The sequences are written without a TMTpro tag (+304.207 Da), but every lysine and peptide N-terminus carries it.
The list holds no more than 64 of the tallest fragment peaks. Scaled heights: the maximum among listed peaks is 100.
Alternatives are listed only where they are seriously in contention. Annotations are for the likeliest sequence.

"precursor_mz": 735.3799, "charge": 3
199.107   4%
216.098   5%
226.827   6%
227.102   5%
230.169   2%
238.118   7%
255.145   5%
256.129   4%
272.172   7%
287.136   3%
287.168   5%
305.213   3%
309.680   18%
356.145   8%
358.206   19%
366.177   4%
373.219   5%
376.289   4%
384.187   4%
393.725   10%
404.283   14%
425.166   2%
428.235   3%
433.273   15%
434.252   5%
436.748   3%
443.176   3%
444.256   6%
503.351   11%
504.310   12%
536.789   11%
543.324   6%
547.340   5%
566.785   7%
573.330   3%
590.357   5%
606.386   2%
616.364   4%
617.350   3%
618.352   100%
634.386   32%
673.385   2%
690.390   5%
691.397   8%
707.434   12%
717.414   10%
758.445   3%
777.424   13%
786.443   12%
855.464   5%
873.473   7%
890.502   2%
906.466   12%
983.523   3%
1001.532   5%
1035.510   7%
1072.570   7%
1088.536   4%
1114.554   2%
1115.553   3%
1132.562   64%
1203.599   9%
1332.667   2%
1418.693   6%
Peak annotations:
| m/z | ion |
|---|---|
| 272.172 | y2 +PR |
| 373.219 | y3 +T |
| 444.256 | y4 +A |
| 543.324 | y5 +V |
| 690.390 | y6 +F |
| 777.424 | y7 +S |
| 906.466 | y8 +E |
| 1035.510 | y9 +E |
| 1132.562 | y10 +P |
| 566.785 | y10++ |
| 1203.599 | y11 +A |
| 1418.693 | y13 +SQ |
| 433.273 | b1 +Q |
| 504.310 | b2 +A |
| 618.352 | b3 +N |
| 786.443 | b5 +PA |
| 873.473 | b6 +S |
| 1001.532 | b7 +Q |
| 1072.570 | b8 +A |
| 255.145 | y2-NH3 |
| 1114.554 | y10-H2O |
| 855.464 | b6-H2O |
| 983.523 | b7-H2O |
| 590.357 | a3 |
| 758.445 | a5 |
| 199.107 | int(TP) |
| 216.098 | int(SQ) |
| 227.102 | int(PE) |
| 238.118 | int(PAS-H2O) |
| 256.129 | int(PAS) |
| 287.136 | int(ASQ) |
| 356.145 | int(PEE) |
| 384.187 | int(PASQ) |
| 443.176 | int(PEES) |
| 305.213 | whole tag |
| 1115.553 | y10-H2O 13C |
Top hit: QANPASQAPEESFVATPR - 99%
Chemical formula: C89[13C]7H151N25[15N]2O32; Calculated monoisotopic mass: 2203.1194 Da; Error: -0.7 ppm; Bonds covered: 15 of 17; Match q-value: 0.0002; Protein: Putative metalloendopeptidase (Bd3273, Q6MI95); Order taken from the database: P4-A5, P17-R18

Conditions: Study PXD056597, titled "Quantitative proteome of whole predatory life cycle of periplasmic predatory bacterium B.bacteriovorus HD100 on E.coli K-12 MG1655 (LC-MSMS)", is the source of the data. In terms of species, the sample is from Bdellovibrio bacteriovorus HD100. Sample details: strain: HD100 and K-12 MG1655; material: cell pellet; genotype: wild type; medium: Ca/HEPES buffer. Digest: trypsin. Instrument used: Orbitrap Fusion Lumos.